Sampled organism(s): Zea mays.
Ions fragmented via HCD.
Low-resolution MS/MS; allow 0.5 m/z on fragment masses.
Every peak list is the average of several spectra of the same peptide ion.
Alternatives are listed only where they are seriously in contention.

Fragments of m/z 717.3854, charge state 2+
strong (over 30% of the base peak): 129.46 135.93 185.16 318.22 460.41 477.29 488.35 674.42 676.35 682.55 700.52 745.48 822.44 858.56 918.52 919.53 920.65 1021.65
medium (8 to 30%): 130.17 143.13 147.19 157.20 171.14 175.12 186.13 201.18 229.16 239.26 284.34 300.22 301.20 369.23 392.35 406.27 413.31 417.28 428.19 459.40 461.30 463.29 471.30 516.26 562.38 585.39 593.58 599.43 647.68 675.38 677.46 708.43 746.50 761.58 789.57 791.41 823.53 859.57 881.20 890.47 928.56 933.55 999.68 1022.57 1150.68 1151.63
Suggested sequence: IAVEYIAGEAVNGK
Est. probability: 0.99
Lower-ranked matches: none close
Mods: none; Monoisotopic mass: 1432.7562 Da; Order not fixed by the main ion series: I1-A2, G8-E9, N12-G13
Annotation:
745.48  y8+
185.16  b2+
674.42  y7+
858.56  y9+
318.22  y3+
1021.65  y10+
488.35  y5+
1150.68  y11+
157.20  a2+
284.34  b3+
147.19  y1+
859.57  y9+ 13C
746.50  y8+ 13C
300.22  y3-H2O+
675.38  y7+ 13C
413.31  b4+
999.68  b10-H2O+
708.43  p-H2O++
928.56  b9-H2O+
1151.63  y11+ 13C
130.17  y1-NH3+
417.28  y4+
471.30  y5-NH3+
1022.57  y10+ 13C
599.43  y6-H2O+
789.57  a8+